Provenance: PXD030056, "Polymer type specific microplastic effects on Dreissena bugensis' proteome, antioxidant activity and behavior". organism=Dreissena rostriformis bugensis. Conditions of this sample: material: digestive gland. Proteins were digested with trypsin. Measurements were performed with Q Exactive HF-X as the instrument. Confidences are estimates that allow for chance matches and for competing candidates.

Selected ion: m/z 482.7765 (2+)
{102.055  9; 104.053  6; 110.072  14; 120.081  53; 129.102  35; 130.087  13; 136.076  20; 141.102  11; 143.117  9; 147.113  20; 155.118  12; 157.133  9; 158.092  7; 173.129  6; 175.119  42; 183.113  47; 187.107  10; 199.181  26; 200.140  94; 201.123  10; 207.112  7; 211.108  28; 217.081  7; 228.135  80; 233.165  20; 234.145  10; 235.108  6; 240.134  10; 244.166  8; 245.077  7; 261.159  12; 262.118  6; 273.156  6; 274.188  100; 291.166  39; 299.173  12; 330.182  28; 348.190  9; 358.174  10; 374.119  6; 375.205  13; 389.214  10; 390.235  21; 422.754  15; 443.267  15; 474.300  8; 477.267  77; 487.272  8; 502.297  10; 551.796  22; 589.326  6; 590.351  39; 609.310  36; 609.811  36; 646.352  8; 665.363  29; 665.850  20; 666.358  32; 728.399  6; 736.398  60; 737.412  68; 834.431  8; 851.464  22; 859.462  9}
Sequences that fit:
  LNFISVGSK (99%)
PTMs: none | Molecular formula: C44H73N11O13 | Mass error: -0.5 ppm | Matched intensity: 54% | Backbone bonds with an ion: 8 of 8 | Source protein: Unconventional myosin-VI (DPMN_128365, A0A9D4JXB7) | Neutral mass: 963.538 Da
Assigned peaks:
imm F	120.081
y1-H2O	129.102
y1-NH3	130.087
y1	147.113
IS-CO internal	173.129
IS-H2O internal	183.113
y4-NH3²⁺	187.107
a2	200.140
IS internal	201.123
b2-NH3	211.108
b2	228.135
FI-CO internal	233.165
y2	234.145
FI internal	261.159
NF internal	262.118
y3-H2O	273.156
y3	291.166
FIS-H2O internal	330.182
FIS internal	348.190
b3-NH3	358.174
b3	375.205
y4	390.235
y5	477.267
y6	590.351
y7	737.412
y8-NH3	834.431
y8	851.464